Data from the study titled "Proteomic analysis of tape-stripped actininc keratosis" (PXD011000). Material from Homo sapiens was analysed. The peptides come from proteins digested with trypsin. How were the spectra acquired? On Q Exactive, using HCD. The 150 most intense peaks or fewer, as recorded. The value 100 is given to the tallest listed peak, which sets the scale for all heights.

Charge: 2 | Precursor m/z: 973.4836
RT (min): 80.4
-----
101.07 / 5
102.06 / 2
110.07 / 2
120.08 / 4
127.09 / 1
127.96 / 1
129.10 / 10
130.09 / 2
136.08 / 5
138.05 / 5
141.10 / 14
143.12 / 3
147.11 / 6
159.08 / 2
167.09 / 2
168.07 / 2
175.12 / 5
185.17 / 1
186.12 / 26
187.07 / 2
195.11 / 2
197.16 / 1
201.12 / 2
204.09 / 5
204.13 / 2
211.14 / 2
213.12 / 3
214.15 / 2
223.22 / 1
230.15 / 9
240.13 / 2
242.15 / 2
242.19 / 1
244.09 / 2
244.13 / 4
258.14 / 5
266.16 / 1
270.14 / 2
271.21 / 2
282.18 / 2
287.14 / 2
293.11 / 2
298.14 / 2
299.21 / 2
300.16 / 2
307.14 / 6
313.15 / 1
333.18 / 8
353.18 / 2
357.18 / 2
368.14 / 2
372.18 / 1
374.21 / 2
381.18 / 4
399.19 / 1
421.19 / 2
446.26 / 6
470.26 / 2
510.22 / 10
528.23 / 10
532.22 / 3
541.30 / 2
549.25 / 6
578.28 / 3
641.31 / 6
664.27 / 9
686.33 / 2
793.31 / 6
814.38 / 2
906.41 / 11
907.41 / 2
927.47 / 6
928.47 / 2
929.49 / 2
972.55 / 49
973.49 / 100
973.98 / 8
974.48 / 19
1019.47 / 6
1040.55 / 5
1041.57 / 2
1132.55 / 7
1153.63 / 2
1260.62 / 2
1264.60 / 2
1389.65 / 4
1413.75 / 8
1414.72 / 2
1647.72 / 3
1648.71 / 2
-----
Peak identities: 101.07 -> Imm-Q, 102.06 -> Imm-E, 129.10 -> y1-H2O, 130.09 -> y1-NH3, 147.11 -> y1, 186.12 -> b1, 271.21 -> a2, 282.18 -> b2-NH3, 299.21 -> b2, 307.14 -> y2, 421.19 -> y3, 532.22 -> y4-NH3, 549.25 -> y4, 664.27 -> y5, 686.33 -> b5, 793.31 -> y6, 814.38 -> b6, 906.41 -> y7, 907.41 -> y7 M+1, 927.47 -> b7, 928.47 -> b7 M+1, 1019.47 -> y8, 1040.55 -> b8, 1132.55 -> y9, 1153.63 -> b9, 1260.62 -> y10, 1389.65 -> y11, 1647.72 -> y13
Putative IDs:
1) [Carbamidomethyl]-KLEEEQIILEDQNC[Carbamidomethyl]K - more likely than not, 70%
2) K[Carbamidomethyl]LEEEQIILEDQNC[Carbamidomethyl]K - less likely, 5%
The site of the modification is ambiguous.
Neutral mass: 1944.953 Da